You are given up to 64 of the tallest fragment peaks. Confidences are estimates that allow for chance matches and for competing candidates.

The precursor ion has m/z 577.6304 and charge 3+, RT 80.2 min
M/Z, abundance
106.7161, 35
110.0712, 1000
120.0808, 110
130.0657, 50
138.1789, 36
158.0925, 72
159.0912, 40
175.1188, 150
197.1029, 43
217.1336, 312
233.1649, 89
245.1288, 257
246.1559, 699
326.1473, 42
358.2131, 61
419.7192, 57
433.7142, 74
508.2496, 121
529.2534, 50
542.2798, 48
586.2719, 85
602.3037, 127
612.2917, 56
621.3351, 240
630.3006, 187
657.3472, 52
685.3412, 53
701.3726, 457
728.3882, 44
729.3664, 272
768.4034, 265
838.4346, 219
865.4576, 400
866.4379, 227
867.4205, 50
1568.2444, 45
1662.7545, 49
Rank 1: GREWTVHPFLFDAR (prob. 99%)
Mods: none | Precursor error: +0.3 ppm | Backbone bonds with an ion: 9 of 13 | Protein match: NUDIX domain-containing protein (JK351_12485, A0A8T5C3S2) | Protein positions: 79-92 | Precursor neutral mass: 1729.869 Da
Assignments:
imm H	110.0712
imm F	120.0808
y1-NH3	158.0925
imm W	159.0912
y1	175.1188
b2-NH3	197.1029
int. PF-CO	217.1336
int. PF	245.1288
y2	246.1559
b3-NH3	326.1473
int. PFL	358.2131
b7++	433.7142
y4	508.2496
b4	529.2534
a5	602.3037
b5-H2O	612.2917
y5	621.3351
b5	630.3006
a6	701.3726
b6	729.3664
y6	768.4034
y7	865.4576

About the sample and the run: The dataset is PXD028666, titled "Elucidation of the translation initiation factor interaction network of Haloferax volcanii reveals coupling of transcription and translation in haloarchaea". The biological material was derived from Haloferax volcanii. The study maps the protein-protein interaction network of archaeal translation initiation factors and RNA polymerase subunits in Haloferax volcanii. N-terminally His6-tagged baits were overproduced in deletion or wild-type strains, affinity isolated under high salt, and co-isolated proteins identified by LC-MS/MS, with DHFR-overproducing and empty-vector strains as negative controls, in three biological replicates. The digestion used trypsin. Instrument = LTQ Orbitrap Velos; fragmentation = HCD.